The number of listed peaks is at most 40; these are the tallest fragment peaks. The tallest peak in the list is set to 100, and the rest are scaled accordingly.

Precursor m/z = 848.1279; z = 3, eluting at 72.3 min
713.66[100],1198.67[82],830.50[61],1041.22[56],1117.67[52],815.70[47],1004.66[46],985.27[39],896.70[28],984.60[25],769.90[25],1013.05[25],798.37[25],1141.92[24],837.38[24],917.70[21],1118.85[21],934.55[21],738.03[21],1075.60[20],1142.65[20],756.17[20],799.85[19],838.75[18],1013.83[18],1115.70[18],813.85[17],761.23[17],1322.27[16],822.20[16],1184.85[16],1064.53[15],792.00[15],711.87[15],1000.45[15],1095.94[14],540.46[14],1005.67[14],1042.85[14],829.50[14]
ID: LNQLASTSVVQANVISDNIISDIK, strong, 90%
Modified residues: none; Calculated monoisotopic mass: 2541.3650 Da; Mass error: -1.2 ppm; Matched intensity: 48%; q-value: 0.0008
Assignments: {"540.46": "b5", "713.66": "b14++", "761.23": "b15-H2O++", "813.85": "b16++", "896.70": "b9-H2O", "917.70": "y8", "984.60": "b19++", "1004.66": "y9", "1005.67": "y9 M+1", "1041.22": "b20++", "1117.67": "y10", "1118.85": "y10 M+1", "1141.92": "b11", "1198.67": "b23++"}

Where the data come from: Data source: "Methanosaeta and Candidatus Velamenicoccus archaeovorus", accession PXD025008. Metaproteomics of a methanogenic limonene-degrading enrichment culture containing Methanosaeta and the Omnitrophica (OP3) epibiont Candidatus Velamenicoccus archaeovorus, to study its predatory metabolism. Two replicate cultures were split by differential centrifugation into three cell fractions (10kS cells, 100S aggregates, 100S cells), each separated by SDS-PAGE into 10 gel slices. Conditions of this sample: run type: fraction series; organism: Methanosaeta and Candidatus Velamenicoccus archaeovorus (enrichment culture); material: cells; medium: methanogenic medium with limonene as carbon source; fraction: gel slice 01. Digestion of the proteins employed trypsin. MS2 spectra: CID, acquired on LTQ Orbitrap Velos. Fragment tolerance: 0.5 m/z.